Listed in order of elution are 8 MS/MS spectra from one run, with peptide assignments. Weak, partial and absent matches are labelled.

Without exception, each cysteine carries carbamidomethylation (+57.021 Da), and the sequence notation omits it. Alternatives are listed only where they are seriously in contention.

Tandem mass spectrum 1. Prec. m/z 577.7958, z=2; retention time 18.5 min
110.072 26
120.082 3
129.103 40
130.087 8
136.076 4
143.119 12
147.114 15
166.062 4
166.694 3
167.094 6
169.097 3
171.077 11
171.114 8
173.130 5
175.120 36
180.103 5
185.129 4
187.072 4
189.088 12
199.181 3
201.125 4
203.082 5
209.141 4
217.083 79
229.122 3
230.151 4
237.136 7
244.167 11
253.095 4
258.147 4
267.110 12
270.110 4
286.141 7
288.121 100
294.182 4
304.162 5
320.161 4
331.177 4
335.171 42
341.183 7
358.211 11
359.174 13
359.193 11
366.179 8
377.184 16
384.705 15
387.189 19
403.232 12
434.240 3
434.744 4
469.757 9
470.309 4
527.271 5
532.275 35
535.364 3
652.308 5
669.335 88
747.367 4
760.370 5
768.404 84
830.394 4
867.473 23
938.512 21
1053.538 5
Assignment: TDAVVHEVQ[Deamidated]R
Estimated confidence: 99%
Elemental formula: C48H79N15O18
Precursor error: +3.7 ppm
Precursor neutral mass: 1153.577 Da
Stretches of unproven order: none
Assignments: {"Imm-H": 110.072, "internal AV-28": 143.119, "internal AV": 171.114, "y1": 175.120, "internal DA": 187.072, "a2": 189.088, "internal EV-28": 201.125, "internal VH-28": 209.141, "b2": 217.083, "internal EV": 229.122, "internal VH": 237.136, "internal HE": 267.110, "b3-18": 270.110, "internal DAV": 286.141, "b3": 288.121, "y2": 304.162, "y5(2+)": 335.171, "a4": 359.193, "internal VHE": 366.179, "y6(2+)": 384.705, "b4": 387.189, "y3": 403.232, "y7(2+)": 434.240, "y8(2+)": 469.757, "y9(2+)": 527.271, "y4": 532.275, "y5-17": 652.308, "y5": 669.335, "y6": 768.404, "y7": 867.473, "y8": 938.512, "y9": 1053.538}

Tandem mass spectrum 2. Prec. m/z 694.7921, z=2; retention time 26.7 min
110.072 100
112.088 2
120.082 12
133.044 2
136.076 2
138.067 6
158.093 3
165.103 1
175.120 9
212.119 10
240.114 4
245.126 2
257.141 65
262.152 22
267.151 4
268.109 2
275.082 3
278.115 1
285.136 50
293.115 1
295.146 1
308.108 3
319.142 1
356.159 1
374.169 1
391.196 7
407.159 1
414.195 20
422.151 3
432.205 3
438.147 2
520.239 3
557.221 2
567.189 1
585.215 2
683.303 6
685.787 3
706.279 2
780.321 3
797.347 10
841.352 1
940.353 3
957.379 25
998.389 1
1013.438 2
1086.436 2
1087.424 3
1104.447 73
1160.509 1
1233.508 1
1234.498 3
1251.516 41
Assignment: HFFCNYEESR
Estimated confidence: 99%
Elemental formula: C61H81N17O19S
Precursor error: +5.8 ppm
Species: Homo sapiens
Precursor neutral mass: 1387.570 Da
Stretches of unproven order: none
Assignments: {"Imm-H": 110.072, "Imm-R-17": 112.088, "Imm-F": 120.082, "Imm-C(cam)": 133.044, "Imm-Y": 136.076, "y1-17": 158.093, "y1": 175.120, "y2-17": 245.126, "a2": 257.141, "y2": 262.152, "internal FF-28": 267.151, "internal CN": 275.082, "internal NY": 278.115, "b2": 285.136, "internal YE": 293.115, "internal FF": 295.146, "internal FC": 308.108, "y3-17": 374.169, "y3": 391.196, "internal NYE": 407.159, "b3-18": 414.195, "internal FCN": 422.151, "b3": 432.205, "internal CNY": 438.147, "y4": 520.239, "internal CNYE": 567.189, "internal FCNY": 585.215, "y5": 683.303, "p-18(2+)": 685.787, "b5": 706.279, "y6-17": 780.321, "y6": 797.347, "y7-17": 940.353, "y7": 957.379, "b7": 998.389, "y8-18": 1086.436, "y8-17": 1087.424, "y8": 1104.447, "y9-18": 1233.508, "y9-17": 1234.498, "y9": 1251.516}

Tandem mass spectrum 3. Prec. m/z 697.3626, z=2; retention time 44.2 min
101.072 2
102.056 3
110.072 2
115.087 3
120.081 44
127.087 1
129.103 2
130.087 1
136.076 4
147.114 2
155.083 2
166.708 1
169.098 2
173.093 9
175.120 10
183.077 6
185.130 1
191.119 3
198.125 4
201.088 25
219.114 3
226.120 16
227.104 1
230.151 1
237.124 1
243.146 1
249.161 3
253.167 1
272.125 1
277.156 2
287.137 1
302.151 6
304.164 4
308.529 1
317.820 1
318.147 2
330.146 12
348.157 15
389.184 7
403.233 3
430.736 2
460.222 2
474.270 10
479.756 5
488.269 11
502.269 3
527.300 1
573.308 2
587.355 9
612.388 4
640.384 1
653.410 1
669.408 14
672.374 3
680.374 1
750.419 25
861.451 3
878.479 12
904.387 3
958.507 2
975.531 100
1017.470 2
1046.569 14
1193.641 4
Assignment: EAFAPQYLAVER
Estimated confidence: 99%
Elemental formula: C64H96N16O19
Precursor error: +4.9 ppm
Species: Homo sapiens
Precursor neutral mass: 1392.711 Da
Stretches of unproven order: E1-A2
Assignments: {"Imm-Q": 101.072, "a1": 102.056, "Imm-F": 120.081, "Imm-Y": 136.076, "internal AP": 169.098, "a2": 173.093, "y1": 175.120, "b2-18": 183.077, "internal LA": 185.130, "internal AF-28": 191.119, "internal PQ-28": 198.125, "b2": 201.088, "internal AF": 219.114, "internal PQ": 226.120, "internal YL-28": 249.161, "internal YL": 277.156, "y2-17": 287.137, "y2": 304.164, "b3-18": 330.146, "b3": 348.157, "internal PQY": 389.184, "y3": 403.233, "y7-18(2+)": 430.736, "internal APQY": 460.222, "y4": 474.270, "y8-17(2+)": 479.756, "y8(2+)": 488.269, "internal PQYL": 502.269, "internal PQYLA": 573.308, "y5": 587.355, "internal PQYLAV": 672.374, "y6": 750.419, "y7-17": 861.451, "y7": 878.479, "y8-17": 958.507, "y8": 975.531, "y9": 1046.569, "y10": 1193.641}

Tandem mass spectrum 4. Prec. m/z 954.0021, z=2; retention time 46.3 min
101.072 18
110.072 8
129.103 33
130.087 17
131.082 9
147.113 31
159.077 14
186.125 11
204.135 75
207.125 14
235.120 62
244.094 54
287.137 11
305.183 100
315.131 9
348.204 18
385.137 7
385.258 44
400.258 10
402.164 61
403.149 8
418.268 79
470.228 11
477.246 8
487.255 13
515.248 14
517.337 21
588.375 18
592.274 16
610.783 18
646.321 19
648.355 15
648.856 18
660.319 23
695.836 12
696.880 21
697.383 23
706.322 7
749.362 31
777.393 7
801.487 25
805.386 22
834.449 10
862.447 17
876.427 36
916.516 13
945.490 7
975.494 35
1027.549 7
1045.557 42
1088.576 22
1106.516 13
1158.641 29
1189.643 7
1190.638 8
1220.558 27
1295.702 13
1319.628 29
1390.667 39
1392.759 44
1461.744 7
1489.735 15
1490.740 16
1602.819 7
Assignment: SAQDLPHIEN[Deamidated]GGVAVLTGK
Estimated confidence: 99%
Elemental formula: C82H135N23O29
Precursor error: +5.3 ppm
Species: Homo sapiens
Precursor neutral mass: 1905.990 Da
Stretches of unproven order: S1-A2
Assignments: {"Imm-Q": 101.072, "Imm-H": 110.072, "y1-18": 129.103, "y1-17": 130.087, "a2": 131.082, "y1": 147.113, "b2": 159.077, "y2-18": 186.125, "y2": 204.135, "internal PH-28": 207.125, "internal PH": 235.120, "internal QD": 244.094, "b3": 287.137, "y3": 305.183, "internal AQD": 315.131, "internal LPH": 348.204, "b4-17": 385.137, "y4-18": 400.258, "b4": 402.164, "y4": 418.268, "internal PHIE": 477.246, "a5": 487.255, "b5": 515.248, "y5": 517.337, "y6": 588.375, "internal PHIEN[Deamidated]": 592.274, "b12(2+)": 610.783, "y13(2+)": 648.355, "y13(2+) 13C": 648.856, "b13(2+)": 660.319, "b14(2+)": 695.836, "y14(2+)": 696.880, "y14(2+) 13C": 697.383, "b7": 749.362, "y9": 801.487, "a8": 834.449, "b8": 862.447, "y10": 916.516, "p-17(2+)": 945.490, "y11-18": 1027.549, "y11": 1045.557, "b10": 1106.516, "y12": 1158.641, "b12": 1220.558, "y13": 1295.702, "b13": 1319.628, "b14": 1390.667, "y14": 1392.759, "a15": 1461.744, "b15": 1489.735, "b15 13C": 1490.740, "b16": 1602.819}

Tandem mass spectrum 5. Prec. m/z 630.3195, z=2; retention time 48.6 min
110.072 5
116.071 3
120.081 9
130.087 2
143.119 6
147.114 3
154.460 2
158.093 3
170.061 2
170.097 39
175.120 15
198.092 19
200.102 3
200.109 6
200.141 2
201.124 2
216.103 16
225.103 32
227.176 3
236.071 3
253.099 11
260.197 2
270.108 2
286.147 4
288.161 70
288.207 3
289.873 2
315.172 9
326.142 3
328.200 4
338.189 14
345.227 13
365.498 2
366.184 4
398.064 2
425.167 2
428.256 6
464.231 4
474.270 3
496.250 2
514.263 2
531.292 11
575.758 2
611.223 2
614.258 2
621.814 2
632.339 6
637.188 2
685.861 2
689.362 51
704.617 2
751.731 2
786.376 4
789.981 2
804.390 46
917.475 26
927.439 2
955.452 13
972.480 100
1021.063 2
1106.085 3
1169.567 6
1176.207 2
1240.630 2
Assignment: [Carbamyl]-IWIDGTGEGLR
Estimated confidence: 90%
Elemental formula: C55H86N16O18
Precursor error: -4.9 ppm
Species: Homo sapiens
Precursor neutral mass: 1258.624 Da
Stretches of unproven order: I1-W2
Assignments: {"y1-17": 158.093, "y1": 175.120, "y2": 288.207, "y3-17": 328.200, "y3": 345.227, "y4": 474.270, "y5-17": 514.263, "y5": 531.292, "p-17(2+)": 621.814, "y6": 632.339, "y7": 689.362, "b7": 786.376, "y8": 804.390, "y9": 917.475}

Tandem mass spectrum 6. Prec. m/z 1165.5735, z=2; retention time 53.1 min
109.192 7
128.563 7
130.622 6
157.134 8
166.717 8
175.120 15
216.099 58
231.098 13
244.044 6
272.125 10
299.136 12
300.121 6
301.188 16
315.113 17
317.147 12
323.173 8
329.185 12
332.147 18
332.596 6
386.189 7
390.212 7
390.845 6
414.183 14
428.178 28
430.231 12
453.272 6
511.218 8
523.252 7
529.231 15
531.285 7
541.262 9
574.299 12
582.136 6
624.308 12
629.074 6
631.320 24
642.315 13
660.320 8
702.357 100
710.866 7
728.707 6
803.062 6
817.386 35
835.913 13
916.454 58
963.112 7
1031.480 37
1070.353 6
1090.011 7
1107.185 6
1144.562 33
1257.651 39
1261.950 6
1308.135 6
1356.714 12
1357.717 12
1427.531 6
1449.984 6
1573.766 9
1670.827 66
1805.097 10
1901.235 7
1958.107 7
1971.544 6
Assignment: SGAITQ[Deamidated]TPGCVLLDVDAGPSTNR
Estimated confidence: 99%
Elemental formula: C96H160N28O37S
Precursor error: +4.5 ppm
Species: Homo sapiens
Precursor neutral mass: 2329.132 Da
Stretches of unproven order: S1-A3, Q6-T7, G9-C10, P19-S20, T21-N22
Assignments: {"y1": 175.120, "b3": 216.099, "internal TQ[Deamidated]": 231.098, "a4": 301.188, "internal PGC": 315.113, "b4": 329.185, "internal TQ[Deamidated]T": 332.147, "y3": 390.212, "internal PGCV": 414.183, "b5": 430.231, "b6-18": 541.262, "y5": 574.299, "y6": 631.320, "b7-18": 642.315, "b7": 660.320, "y7": 702.357, "y8": 817.386, "y16(2+)": 835.913, "y9": 916.454, "y10": 1031.480, "y11": 1144.562, "y12": 1257.651, "y13": 1356.714, "y13 13C": 1357.717, "y15": 1573.766, "y16": 1670.827}

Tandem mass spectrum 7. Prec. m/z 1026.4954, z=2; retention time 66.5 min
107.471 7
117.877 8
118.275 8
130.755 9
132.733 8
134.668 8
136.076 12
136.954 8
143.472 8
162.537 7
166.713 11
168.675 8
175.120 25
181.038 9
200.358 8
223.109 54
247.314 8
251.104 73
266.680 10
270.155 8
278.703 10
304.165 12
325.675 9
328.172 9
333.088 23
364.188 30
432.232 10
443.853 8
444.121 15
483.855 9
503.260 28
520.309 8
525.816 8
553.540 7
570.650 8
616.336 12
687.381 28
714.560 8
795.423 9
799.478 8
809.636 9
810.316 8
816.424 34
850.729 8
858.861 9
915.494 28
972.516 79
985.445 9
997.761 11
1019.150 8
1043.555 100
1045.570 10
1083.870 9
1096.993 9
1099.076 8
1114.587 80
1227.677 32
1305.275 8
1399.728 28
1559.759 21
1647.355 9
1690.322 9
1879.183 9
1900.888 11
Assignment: SYLECGDLAAGVEALAQER
Estimated confidence: 99%
Elemental formula: C86H138N24O32S
Precursor error: +6.5 ppm
Species: Homo sapiens
Precursor neutral mass: 2050.976 Da
Stretches of unproven order: S1-Y2, G6-D7, A14-L15, A16-Q17
Assignments: {"Imm-Y": 136.076, "y1": 175.120, "a2": 223.109, "b2": 251.104, "y2": 304.165, "internal CGD": 333.088, "b3": 364.188, "y4": 503.260, "y6": 687.381, "y7": 816.424, "y8": 915.494, "y9": 972.516, "y10": 1043.555, "y11": 1114.587, "y12": 1227.677, "y14": 1399.728, "y15": 1559.759}

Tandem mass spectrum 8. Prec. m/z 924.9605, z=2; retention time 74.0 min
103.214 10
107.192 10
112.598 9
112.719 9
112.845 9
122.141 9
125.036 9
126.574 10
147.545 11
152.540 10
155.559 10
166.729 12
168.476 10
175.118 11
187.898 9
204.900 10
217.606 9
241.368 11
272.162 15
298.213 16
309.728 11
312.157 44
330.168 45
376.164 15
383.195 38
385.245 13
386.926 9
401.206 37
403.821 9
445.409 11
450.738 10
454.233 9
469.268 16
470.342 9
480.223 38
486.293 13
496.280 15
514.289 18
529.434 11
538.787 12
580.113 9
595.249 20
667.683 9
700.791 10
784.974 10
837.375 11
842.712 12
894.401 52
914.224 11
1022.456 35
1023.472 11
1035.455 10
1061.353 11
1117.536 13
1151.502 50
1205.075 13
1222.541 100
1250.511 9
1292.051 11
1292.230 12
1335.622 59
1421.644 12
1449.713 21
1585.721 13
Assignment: [Carbamyl]-Q[Deamidated]DIILAQEGYCLAITP
Estimated confidence: 55%
Precursor neutral mass: 1847.906 Da
Assignments: {"y9": 1023.472}

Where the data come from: The sample was obtained from Homo sapiens. Experimental condition: clinical group: histologically normal; time: adult; material: liver; extract: basic reversed-phase peptide fractionation; method: basic reversed-phase fractionation, LTQ Orbitrap Velos; fraction: 04. Precursor fragmentation: HCD.